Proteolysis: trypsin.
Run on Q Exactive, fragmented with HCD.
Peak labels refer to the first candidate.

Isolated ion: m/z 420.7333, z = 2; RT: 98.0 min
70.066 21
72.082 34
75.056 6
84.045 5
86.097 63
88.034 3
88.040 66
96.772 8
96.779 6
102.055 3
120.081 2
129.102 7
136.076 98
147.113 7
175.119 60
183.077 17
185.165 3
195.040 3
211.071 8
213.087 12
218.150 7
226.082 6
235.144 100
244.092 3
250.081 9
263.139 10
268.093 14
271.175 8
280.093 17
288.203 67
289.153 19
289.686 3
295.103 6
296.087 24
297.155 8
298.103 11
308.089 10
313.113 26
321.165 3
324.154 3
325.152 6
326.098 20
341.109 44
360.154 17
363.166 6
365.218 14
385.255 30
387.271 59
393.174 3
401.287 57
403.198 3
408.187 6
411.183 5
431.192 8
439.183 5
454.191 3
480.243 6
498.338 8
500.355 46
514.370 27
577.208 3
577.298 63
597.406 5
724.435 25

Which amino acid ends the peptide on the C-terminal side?
R (arginine).

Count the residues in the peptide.
Its length is 7 residues.

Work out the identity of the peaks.
72.082 Imm-V, 84.045 a1, 86.097 Imm-L/I, 88.040 Imm-D, 175.119 y1, 226.082 b2, 271.175 y2-17, 288.203 y2, 313.113 a3, 341.109 b3, 365.218 y6^2+, 387.271 y3, 454.191 b4, 500.355 y4

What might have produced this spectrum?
{"[-17.0265]-QNDLVIR": "99%"}